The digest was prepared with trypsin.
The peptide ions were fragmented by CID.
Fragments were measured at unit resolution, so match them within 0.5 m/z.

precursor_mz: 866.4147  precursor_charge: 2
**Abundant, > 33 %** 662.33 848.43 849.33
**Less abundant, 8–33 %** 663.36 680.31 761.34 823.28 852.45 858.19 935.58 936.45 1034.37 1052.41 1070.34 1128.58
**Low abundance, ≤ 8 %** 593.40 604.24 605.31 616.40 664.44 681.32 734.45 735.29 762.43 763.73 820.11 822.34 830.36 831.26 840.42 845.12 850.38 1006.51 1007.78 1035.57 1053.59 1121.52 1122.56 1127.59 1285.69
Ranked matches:
1. TSGTTYDASSVPIYNR	0.90
Intensity explained: 59%
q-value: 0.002
Cleavage: one end was not made by the enzyme
Order not fixed by the main ion series: T1-Y6, P12-R16
Matched peaks: {"y5": 662.33, "y5 isotope": 663.36, "y6": 761.34, "y6 isotope": 762.43, "y7-H2O": 830.36, "y7": 848.43, "precursor-NH3++": 858.19, "y8": 935.58, "y8 isotope": 936.45, "y9": 1006.51, "b11-H2O": 1052.41, "b11-H2O isotope": 1053.59, "b11": 1070.34, "y10": 1121.52, "y10 isotope": 1122.56}